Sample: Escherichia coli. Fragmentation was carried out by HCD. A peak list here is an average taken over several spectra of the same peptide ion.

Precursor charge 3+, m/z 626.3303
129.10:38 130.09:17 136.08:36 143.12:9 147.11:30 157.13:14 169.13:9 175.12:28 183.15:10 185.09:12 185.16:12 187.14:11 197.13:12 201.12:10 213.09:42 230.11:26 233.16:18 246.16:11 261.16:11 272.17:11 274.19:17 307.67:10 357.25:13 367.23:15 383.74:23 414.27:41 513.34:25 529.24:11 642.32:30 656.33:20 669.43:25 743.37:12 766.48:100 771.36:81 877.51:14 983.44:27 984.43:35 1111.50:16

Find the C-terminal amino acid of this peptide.
The residue is lysine (K).

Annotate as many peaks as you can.
  766.48 y8
  771.36 b7
  213.09 int(PD)
  414.27 y4
  129.10 y1-H2O
  642.32 b6
  147.11 y1
  983.44 b9
  669.43 y7
  513.34 y5
  383.74 y8²⁺
  130.09 y1-NH3
  1111.50 b10
  367.23 int(VGPI)
  877.51 y9-NH3
  357.25 y3
  185.09 int(PD-CO)
  743.37 a7
  529.24 b5

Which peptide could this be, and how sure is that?
  N(deam)AREGIEPDQPGVVGPIK, probability 99%

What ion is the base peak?
m/z 766.48: y8, the last 8 residues (PGVVGPIK), charge 1+.

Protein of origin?
Aconitate hydratase B (acnB, P36683), residues 204 to 221.